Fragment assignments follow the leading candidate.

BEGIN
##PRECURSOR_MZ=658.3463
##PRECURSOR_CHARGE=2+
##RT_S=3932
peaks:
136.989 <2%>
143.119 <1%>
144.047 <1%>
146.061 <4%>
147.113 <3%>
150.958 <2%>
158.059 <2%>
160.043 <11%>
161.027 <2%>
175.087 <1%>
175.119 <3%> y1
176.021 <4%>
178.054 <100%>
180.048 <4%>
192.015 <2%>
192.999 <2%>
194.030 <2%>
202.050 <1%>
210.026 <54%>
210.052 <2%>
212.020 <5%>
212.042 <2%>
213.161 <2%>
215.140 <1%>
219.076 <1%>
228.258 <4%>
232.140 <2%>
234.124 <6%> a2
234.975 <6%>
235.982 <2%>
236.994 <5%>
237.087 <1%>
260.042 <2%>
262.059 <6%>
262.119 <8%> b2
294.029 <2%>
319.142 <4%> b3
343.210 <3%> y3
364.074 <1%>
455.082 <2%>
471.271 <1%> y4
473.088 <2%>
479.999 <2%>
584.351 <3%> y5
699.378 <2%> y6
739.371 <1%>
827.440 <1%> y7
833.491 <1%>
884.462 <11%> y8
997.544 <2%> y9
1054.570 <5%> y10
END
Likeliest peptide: NFGIGQDIQPAR
Confidence: 90%
Modified residues: none | Elemental formula: C57H90N18O18 | Calculated monoisotopic mass: 1314.6680 Da | Cleavages seen: 9 of 11 | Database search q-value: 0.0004 | From protein: 60S ribosomal protein L7a (LOC112466688, A0A6J1RD17) | Neutral mass: 1314.678 Da | Stretches of unproven order: N1-F2, P10-A11

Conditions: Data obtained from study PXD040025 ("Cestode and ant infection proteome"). The sample is from Temnothorax nylanderi. Protease used: trypsin. For these measurements the instrument was Q Exactive HF and fragmentation was done by HCD.